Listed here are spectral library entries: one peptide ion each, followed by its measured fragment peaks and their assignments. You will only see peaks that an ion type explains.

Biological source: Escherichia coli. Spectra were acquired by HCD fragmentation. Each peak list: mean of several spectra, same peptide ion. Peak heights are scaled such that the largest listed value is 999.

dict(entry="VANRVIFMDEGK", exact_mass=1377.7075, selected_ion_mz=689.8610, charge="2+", ions=[
    (104.053, 116, "immonium M"),
    (120.081, 237, "immonium F"),
    (129.102, 865, "y(1)-H2O"),
    (130.086, 373, "y(1)-NH3"),
    (147.113, 330, "y(1)"),
    (171.112, 252, "b(2)"),
    (186.124, 174, "y(2)-H2O"),
    (187.107, 132, "y(2)-NH3"),
    (204.134, 999, "y(2)"),
    (315.166, 417, "y(3)-H2O"),
    (333.176, 268, "y(3)"),
    (448.201, 154, "y(4)"),
    (625.409, 122, "a(6)"),
    (653.411, 256, "b(6)"),
    (726.310, 286, "y(6)"),
    (931.518, 115, "b(8)"),
    (1046.542, 610, "b(9)"),
    (1175.582, 215, "b(10)")
])
Confidence: 99%

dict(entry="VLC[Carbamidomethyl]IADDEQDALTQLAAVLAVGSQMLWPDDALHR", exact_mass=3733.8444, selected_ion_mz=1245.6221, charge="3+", ions=[
    (133.043, 392, "immonium C(cam)"),
    (175.119, 151, "y(1)"),
    (185.165, 190, "a(2)"),
    (213.160, 205, "b(2)"),
    (312.178, 92, "y(2)"),
    (345.159, 122, "C[Carbamidomethyl]IA internal"),
    (345.195, 51, "a(3)"),
    (373.190, 757, "b(3)"),
    (387.206, 56, "LC[Carbamidomethyl]I internal"),
    (458.241, 80, "LC[Carbamidomethyl]IA internal"),
    (460.185, 73, "C[Carbamidomethyl]IAD internal"),
    (486.273, 80, "b(4)"),
    (496.299, 226, "y(4)"),
    (557.310, 84, "b(5)"),
    (611.325, 172, "y(5)"),
    (726.350, 46, "y(6)"),
    (823.404, 999, "y(7)"),
    (1009.483, 477, "y(8)"),
    (1122.567, 207, "y(9)"),
    (1253.608, 134, "y(10)"),
    (1343.616, 58, "b(12)"),
    (1468.695, 123, "y(12)"),
    (1525.718, 465, "y(13)"),
    (1589.777, 65, "y(29)^2"),
    (1624.789, 199, "y(14)"),
    (1695.821, 200, "y(15)"),
    (1808.907, 178, "y(16)"),
    (1907.979, 57, "y(17)"),
    (1979.010, 71, "y(18)"),
    (2050.045, 64, "y(19)")
])
Confidence: 99%

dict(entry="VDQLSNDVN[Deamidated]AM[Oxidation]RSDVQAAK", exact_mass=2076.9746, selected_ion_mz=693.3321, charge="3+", ions=[
    (147.113, 359, "y(1)"),
    (187.108, 285, "a(2)"),
    (201.123, 73, "y(2)-NH3"),
    (214.155, 313, "QL-CO internal"),
    (218.150, 273, "y(2)"),
    (242.150, 184, "QL internal"),
    (244.093, 431, "DQ internal"),
    (289.187, 245, "y(3)"),
    (315.167, 84, "a(3)"),
    (343.161, 825, "b(3)"),
    (357.176, 89, "DQL internal"),
    (400.220, 142, "y(4)-NH3"),
    (417.247, 199, "y(4)"),
    (456.245, 67, "b(4)"),
    (514.779, 90, "y(10)-CH4SO^2"),
    (516.315, 154, "y(5)"),
    (546.777, 268, "y(10)^2"),
    (572.290, 82, "y(11)-CH4SO^2"),
    (604.290, 275, "y(11)^2"),
    (621.828, 149, "y(12)-CH4SO^2"),
    (653.826, 281, "y(12)^2"),
    (679.343, 76, "y(13)-CH4SO^2"),
    (711.341, 184, "y(13)^2"),
    (736.359, 140, "y(14)-CH4SO^2"),
    (768.359, 285, "y(14)^2"),
    (779.878, 520, "y(15)-CH4SO^2"),
    (803.367, 117, "y(15)-NH3^2"),
    (811.876, 999, "y(15)^2"),
    (836.420, 213, "y(16)-CH4SO^2"),
    (868.419, 388, "y(16)^2"),
    (923.932, 148, "y(17)-NH3^2"),
    (932.448, 78, "y(17)^2"),
    (957.966, 88, "y(18)-CH4SO^2"),
    (989.961, 131, "y(18)^2"),
    (1092.547, 77, "y(10)")
])
Confidence: 99%

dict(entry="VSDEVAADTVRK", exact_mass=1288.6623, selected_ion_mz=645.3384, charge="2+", ions=[
    (129.102, 728, "y(1)-H2O"),
    (130.083, 83, "y(1)-NH3"),
    (147.112, 204, "y(1)"),
    (159.115, 120, "a(2)"),
    (187.108, 148, "b(2)"),
    (284.124, 134, "b(3)-H2O"),
    (302.136, 180, "b(3)"),
    (332.109, 314, "SDE internal"),
    (403.179, 130, "a(4)"),
    (431.178, 283, "b(4)"),
    (618.359, 143, "y(5)"),
    (689.387, 319, "y(6)"),
    (760.426, 999, "y(7)"),
    (859.497, 361, "y(8)"),
    (988.532, 134, "y(9)")
])
Confidence: 99%